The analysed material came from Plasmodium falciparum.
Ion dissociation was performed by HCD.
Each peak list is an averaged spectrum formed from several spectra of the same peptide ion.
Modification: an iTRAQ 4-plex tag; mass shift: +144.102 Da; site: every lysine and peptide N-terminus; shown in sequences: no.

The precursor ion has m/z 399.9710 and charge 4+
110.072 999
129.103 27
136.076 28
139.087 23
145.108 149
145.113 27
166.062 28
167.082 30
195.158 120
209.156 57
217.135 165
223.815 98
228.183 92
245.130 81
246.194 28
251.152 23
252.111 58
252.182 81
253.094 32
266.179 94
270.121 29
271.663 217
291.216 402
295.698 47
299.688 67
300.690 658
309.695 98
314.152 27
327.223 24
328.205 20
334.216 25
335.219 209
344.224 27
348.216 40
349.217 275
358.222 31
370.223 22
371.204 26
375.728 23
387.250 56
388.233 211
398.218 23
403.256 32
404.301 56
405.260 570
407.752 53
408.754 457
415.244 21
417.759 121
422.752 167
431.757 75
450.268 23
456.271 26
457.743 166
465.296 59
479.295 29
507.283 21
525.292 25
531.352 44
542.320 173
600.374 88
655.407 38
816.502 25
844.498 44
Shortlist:
- KNS(ph)PFIHNK, secure, 99%
Formula: C61[13C]9H114N18[15N]3O19P | Calculated monoisotopic mass: 1595.8550 Da | Bonds covered: 7 of 8 | Residues whose order the peaks leave open: P4-F5
Fragment ions:
  110.072 immonium H
  145.108 whole tag
  209.156 b1^2
  217.135 internal-PF-28
  245.130 internal-PF
  251.152 internal-IH
  252.111 internal-HN
  266.179 b2^2
  271.663 y3^2
  291.216 y1
  300.690 b3-98^2
  328.205 y4^2
  349.217 b4-98^2
  387.250 y2-18
  388.233 y2-17
  398.218 internal-FIH
  405.260 y2
  422.752 b5-98^2
  450.268 y6^2
  479.295 b6-98^2
  525.292 y3-17
  531.352 b2
  542.320 y3
  600.374 b3-98
  655.407 y4
  844.498 b5-98